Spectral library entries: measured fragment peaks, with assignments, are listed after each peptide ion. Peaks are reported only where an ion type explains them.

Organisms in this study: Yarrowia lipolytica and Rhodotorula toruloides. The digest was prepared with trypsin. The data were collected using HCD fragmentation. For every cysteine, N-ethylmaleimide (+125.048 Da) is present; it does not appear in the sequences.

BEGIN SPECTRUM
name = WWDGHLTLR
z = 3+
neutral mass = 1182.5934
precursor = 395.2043
# m/z (Th);Height;Ion
110.0703;32;imm(H)
158.0917;7;y1-NH3
159.0906;100;imm(W)
175.1177;32;y1
195.0872;9;internal GH
288.2016;15;y2
310.1124;10;internal DGH
320.1996;32;y5++
348.7097;30;y6++
389.2496;72;y3
389.5285;13;prec-NH3+++
397.2192;7;y7-H2O++
406.2234;37;y7++
490.2561;7;y8-H2O++
490.7499;69;y8-NH3++
499.2633;31;y8++
502.3341;78;y4
639.3924;8;y5
696.4136;32;y6
811.4390;26;y7
END SPECTRUM
Confidence in the match: 99%

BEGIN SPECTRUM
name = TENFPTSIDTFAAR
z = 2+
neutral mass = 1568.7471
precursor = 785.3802
# m/z (Th);Height;Ion
120.0802;3;imm(F)
175.1175;7;y1
201.1223;5;internal SI
203.1007;7;a2
231.0965;18;b2
345.1398;24;b3
464.2144;7;a4
492.2103;8;b4
539.7789;12;y10++
565.3099;5;y5
613.3132;4;y11++
680.3401;7;y6
793.4229;5;y7
880.4441;9;y8
981.5043;11;y9
1060.5424;8;y10-H2O
1078.5529;100;y10
1225.6324;9;y11
1339.6658;9;y12
END SPECTRUM
Confidence in the match: 99%